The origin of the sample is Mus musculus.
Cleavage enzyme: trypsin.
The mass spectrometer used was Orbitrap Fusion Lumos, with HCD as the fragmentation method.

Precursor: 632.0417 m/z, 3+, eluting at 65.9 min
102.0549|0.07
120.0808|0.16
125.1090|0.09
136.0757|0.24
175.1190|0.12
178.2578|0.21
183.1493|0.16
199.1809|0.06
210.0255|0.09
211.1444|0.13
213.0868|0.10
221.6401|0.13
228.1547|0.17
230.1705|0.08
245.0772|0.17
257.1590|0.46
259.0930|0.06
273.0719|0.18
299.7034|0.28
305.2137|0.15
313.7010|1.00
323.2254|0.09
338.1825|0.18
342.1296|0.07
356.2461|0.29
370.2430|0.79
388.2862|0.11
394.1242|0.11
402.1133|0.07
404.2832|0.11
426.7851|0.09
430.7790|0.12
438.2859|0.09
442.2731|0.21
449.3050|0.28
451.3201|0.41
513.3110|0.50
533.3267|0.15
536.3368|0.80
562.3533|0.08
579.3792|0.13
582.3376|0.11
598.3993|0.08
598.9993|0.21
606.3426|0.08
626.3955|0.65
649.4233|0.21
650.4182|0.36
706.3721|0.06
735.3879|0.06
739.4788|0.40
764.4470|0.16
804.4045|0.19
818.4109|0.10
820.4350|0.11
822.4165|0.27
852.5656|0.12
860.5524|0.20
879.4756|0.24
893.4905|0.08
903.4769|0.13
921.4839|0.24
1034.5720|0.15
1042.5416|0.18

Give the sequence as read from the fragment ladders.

The neutral mass is 1893.103 Da for the 3+ precursor at m/z 632.0417.

y ladder (C-terminus first), start = water + proton (19.018):
y1 451.3201: +432.3023 = K(+304.21)
y2 579.3792: +128.0591 = Q
y3 650.4182: +71.0390 = A
y5 860.5524: +210.1342 = maybe L/I + P; order not shown
What is left from the last y ion to MH+: 1033.56 = a gap, not read here

b ions, from the N-terminus, starting at a proton (1.007):
b1 404.2832: +403.2759 = V with the terminal +304.21
b3 606.3426: +202.0594 = maybe A + M, or D + S; order not shown
b4 735.3879: +129.0453 = E
b5 822.4165: +87.0286 = S
b6 921.4839: +99.0674 = V
b7 1034.5720: +113.0881 = L/I

That gives (tmtpro)-V[202.0594 Da]ESVL[210.1342 Da]AQK(tmtpro); these steps do not settle the rest. Any L could be I.

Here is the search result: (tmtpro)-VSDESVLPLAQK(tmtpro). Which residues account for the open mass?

202.0594 Da is SD, whose residues add up to 202.059.
210.1342 Da is PL, whose residues add up to 210.137.
The peptide's calculated mass is 1893.107 Da.

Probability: 99%
Peaks accounted for: 451.3201 y1; 579.3792 y2; 650.4182 y3; 860.5524 y5; 430.7790 y5 2+; 404.2832 b1; 606.3426 b3; 735.3879 b4; 822.4165 b5; 921.4839 b6; 1034.5720 b7; 562.3533 y2-NH3; 804.4045 b5-H2O; 903.4769 b6-H2O; 893.4905 a6; 102.0549 E immonium; 305.2137 whole tag